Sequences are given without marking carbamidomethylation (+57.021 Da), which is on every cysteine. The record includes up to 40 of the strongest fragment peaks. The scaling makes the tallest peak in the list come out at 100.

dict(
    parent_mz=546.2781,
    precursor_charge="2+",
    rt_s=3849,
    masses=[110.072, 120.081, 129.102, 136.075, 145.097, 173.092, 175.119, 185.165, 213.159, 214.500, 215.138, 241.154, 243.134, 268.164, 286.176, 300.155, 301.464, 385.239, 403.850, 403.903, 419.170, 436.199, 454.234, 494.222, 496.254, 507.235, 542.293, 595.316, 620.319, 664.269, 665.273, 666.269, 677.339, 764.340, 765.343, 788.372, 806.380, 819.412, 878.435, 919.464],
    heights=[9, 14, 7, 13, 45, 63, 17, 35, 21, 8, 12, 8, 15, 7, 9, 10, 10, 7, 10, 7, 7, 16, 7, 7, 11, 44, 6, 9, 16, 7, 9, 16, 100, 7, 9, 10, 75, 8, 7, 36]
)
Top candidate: TALEGIATCR
Probability correct: 0.99
Modified residues: only the fixed ones; Molecular formula: C44H78N14O16S; Matched intensity: 67%; Stretches of unproven order: T1-A2, T8-C9
Peak labels: 145.097 (a2); 173.092 (b2); 175.119 (y1); 215.138 (LE-CO internal); 243.134 (LE internal); 268.164 (b3-H2O); 286.176 (b3); 300.155 (LEG internal); 419.170 (y3-NH3); 436.199 (y3); 454.234 (b5-H2O); 507.235 (y4); 620.319 (y5); 677.339 (y6); 788.372 (y7-H2O); 806.380 (y7); 919.464 (y8)

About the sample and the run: The material is from Sus scrofa domesticus. Protease used: trypsin. For these measurements the instrument was Q Exactive HF and fragmentation was done by HCD.